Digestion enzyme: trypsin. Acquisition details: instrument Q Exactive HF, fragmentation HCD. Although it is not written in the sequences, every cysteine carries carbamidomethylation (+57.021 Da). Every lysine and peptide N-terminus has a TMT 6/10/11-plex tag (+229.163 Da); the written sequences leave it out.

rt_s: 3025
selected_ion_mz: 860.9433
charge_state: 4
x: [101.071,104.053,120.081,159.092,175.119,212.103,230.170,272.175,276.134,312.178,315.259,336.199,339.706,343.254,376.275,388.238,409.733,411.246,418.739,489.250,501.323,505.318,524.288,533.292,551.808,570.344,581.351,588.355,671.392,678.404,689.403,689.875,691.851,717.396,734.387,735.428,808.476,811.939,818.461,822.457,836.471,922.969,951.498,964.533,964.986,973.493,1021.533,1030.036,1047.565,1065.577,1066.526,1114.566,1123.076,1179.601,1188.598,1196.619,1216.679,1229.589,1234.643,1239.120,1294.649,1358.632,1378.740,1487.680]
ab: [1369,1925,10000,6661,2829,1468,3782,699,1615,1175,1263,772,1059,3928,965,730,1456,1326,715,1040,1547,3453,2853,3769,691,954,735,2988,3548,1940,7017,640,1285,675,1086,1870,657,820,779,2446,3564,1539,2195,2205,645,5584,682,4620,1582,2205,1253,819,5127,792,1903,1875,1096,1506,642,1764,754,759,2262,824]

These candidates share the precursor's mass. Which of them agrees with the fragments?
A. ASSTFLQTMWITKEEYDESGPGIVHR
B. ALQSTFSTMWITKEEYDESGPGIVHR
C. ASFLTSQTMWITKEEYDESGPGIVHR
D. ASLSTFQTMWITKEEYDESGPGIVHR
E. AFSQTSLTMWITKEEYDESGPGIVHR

ASLSTFQTMWITKEEYDESGPGIVHR, candidate D. Per candidate, the matched b and y ions number 24 for A, 22 for B, 24 for C, 27 for D and 22 for E.

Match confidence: firm, 99%
Peak assignments:
mz,ion
101.071,immonium Q
104.053,immonium M
120.081,immonium F
159.092,immonium W
175.119,y1
212.103,internal GPG
230.170,intact tag
276.134,internal FQ
312.178,y2
339.706,y6^2+
388.238,b2
411.246,y3
501.323,b3
570.344,b4-H2O
581.351,y5
588.355,b4
671.392,b5-H2O
678.404,y6
689.403,b5
717.396,internal TKEE
735.428,y7
808.476,a6
818.461,b6-H2O
822.457,y8
836.471,b6
922.969,y14^2+
951.498,y9
964.533,b7
964.986,y15-NH3^2+
973.493,y15^2+
1030.036,y16^2+
1047.565,b8-H2O
1065.577,b8
1066.526,y10
1114.566,y17-NH3^2+
1123.076,y17^2+
1179.601,b9-NH3
1188.598,y18^2+
1196.619,b9
1229.589,y11
1239.120,y19^2+
1358.632,y12
1487.680,y13